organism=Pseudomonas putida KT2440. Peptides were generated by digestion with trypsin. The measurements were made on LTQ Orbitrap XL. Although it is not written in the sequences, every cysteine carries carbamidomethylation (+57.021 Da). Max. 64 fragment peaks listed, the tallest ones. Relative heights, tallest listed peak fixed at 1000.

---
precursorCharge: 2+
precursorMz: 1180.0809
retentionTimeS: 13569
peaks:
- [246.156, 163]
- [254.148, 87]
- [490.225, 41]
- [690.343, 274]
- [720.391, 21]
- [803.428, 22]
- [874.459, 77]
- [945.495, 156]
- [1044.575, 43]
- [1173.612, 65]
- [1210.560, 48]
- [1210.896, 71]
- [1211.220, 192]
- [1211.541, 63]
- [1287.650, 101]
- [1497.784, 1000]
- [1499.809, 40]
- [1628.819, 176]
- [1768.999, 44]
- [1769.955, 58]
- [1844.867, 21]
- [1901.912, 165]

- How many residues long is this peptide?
  Length: 22 residues.

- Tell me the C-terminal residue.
  R, that is, arginine.

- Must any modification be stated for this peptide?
  Yes, deamidation on Q12.

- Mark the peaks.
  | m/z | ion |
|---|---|
| 246.16 | y2 |
| 490.23 | y4 |
| 690.34 | y6 |
| 803.43 | y7 |
| 874.46 | y8 |
| 945.50 | y9 |
| 1044.58 | y10 |
| 1173.61 | y11 |
| 1287.65 | y12 |
| 1497.78 | y14 |
| 1628.82 | y15 |
| 1901.91 | y18 |
| 254.15 | b3-H2O |

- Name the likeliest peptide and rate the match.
  VTAWGSEMPLNQ[Deamidated]VAAITVEDAR (prob. 85%); VTAWGSEMPLN[Deamidated]QVAAITVEDAR (prob. 10%)

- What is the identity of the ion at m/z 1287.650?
  m/z 1287.650 = y12; the last 12 residues (NQVAAITVEDAR), charge 1+.

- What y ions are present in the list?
  y2, y4, y6, y7, y8, y9, y10, y11, y12, y14, y15 and y18.

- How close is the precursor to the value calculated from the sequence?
  Using the theoretical m/z of 1180.0836, one obtains an error of -2.3 ppm.